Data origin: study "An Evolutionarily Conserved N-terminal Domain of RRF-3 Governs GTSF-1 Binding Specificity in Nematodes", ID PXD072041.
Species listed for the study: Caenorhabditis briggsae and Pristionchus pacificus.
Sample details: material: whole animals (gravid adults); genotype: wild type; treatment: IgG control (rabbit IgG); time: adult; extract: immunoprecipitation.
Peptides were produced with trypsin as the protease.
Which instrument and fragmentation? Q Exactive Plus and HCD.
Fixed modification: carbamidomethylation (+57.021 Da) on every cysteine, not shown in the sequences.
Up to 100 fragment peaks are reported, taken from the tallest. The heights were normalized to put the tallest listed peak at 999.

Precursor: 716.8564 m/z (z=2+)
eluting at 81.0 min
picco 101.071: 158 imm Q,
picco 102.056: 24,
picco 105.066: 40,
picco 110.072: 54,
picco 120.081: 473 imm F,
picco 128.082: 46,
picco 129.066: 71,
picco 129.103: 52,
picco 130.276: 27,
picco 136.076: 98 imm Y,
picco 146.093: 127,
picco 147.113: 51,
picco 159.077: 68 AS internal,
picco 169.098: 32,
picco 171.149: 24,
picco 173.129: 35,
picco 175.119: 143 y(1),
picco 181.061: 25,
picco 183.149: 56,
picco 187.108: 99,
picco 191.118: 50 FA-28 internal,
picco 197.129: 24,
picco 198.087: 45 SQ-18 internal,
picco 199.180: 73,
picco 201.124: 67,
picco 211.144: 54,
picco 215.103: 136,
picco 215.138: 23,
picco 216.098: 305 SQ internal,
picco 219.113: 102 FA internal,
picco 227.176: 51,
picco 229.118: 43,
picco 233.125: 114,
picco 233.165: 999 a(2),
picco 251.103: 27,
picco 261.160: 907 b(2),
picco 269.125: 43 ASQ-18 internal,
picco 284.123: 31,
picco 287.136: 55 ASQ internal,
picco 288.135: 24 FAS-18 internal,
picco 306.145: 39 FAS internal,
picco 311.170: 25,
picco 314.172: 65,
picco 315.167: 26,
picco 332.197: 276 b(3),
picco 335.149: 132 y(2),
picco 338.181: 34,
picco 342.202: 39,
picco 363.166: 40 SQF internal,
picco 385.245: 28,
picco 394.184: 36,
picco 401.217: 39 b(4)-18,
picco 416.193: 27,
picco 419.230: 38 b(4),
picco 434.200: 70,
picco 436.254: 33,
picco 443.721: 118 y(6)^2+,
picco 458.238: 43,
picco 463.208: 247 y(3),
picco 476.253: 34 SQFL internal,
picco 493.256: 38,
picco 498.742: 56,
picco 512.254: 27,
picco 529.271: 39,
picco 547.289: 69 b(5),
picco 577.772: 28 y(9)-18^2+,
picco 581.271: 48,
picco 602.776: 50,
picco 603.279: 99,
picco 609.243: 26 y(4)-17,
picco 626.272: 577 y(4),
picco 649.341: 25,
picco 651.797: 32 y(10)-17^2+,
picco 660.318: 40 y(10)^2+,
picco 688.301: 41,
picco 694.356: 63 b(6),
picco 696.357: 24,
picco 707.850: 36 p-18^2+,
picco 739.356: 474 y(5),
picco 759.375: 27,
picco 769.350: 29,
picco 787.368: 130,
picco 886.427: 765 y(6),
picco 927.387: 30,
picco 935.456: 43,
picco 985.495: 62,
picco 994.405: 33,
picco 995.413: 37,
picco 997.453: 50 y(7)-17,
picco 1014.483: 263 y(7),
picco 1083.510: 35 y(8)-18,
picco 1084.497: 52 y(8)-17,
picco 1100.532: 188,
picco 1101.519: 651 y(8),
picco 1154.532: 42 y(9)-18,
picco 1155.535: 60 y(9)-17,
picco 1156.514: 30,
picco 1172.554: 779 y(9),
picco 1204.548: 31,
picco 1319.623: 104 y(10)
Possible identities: {"IFASQFLYQCR": 0.99}
Mods: only the fixed ones; Elemental formula: C66H97N17O17S; Calculated mass: 1431.6969 Da; Precursor error: +0.9 ppm; Matched intensity: 75%; Bond coverage: 10 of 10; Observed mass: 1431.698 Da; Order not fixed by the main ion series: none